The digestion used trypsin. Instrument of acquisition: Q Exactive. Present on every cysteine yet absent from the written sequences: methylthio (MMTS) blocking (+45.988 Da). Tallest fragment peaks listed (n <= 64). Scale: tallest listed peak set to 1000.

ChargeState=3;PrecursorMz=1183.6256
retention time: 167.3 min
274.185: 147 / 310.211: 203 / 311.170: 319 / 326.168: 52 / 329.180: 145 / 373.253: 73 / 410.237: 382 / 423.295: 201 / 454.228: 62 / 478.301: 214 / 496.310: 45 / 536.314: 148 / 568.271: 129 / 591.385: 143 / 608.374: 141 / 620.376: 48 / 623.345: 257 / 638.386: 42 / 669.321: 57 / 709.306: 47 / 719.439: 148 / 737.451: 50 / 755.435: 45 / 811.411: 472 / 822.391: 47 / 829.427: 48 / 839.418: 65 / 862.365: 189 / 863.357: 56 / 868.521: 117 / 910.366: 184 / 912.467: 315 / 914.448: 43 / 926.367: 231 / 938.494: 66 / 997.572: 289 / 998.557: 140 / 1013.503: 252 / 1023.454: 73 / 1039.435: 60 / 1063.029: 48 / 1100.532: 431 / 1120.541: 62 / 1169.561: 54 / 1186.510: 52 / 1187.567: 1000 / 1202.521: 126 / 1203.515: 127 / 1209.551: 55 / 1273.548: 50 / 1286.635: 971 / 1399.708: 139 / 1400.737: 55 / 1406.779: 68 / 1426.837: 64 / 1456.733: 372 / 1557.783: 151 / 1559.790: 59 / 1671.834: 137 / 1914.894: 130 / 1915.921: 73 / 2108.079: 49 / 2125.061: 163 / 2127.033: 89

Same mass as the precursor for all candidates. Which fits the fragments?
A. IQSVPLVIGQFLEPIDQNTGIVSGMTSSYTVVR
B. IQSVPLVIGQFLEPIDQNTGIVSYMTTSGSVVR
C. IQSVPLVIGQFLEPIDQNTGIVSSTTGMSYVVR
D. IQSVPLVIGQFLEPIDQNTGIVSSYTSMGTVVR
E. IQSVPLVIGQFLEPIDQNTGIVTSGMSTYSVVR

C: IQSVPLVIGQFLEPIDQNTGIVSSTTGMSYVVR. The b and y ions that match come to 16 for A, 15 for B, 20 for C, 16 for D and 15 for E.

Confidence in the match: 0.99
Matched peaks:
mz,ion
1187.567,y(11)+
1286.635,y(12)+
811.411,y(7)+
1100.532,y(10)+
410.237,b(4)-H2O+
1456.733,y(14)+
311.170,b(3)-H2O+
912.467,y(8)+
623.345,y(5)+
1013.503,y(9)+
310.211,VPL internal
423.295,PLVI internal
2125.061,y(20)+
1557.783,y(15)+
536.314,y(4)+
719.439,b(7)-H2O+
274.185,y(2)+
329.180,b(3)+
608.374,PLVIGQ internal
1399.708,y(13)+
1671.834,y(16)+
1914.894,y(18)+
568.271,PIDQN internal
373.253,y(3)+
1406.779,b(13)-H2O+
454.228,PIDQ internal
1169.561,y(11)-H2O+
326.168,PID internal
737.451,b(7)+
1063.029,y(20)++
620.376,b(6)-H2O+
638.386,b(6)+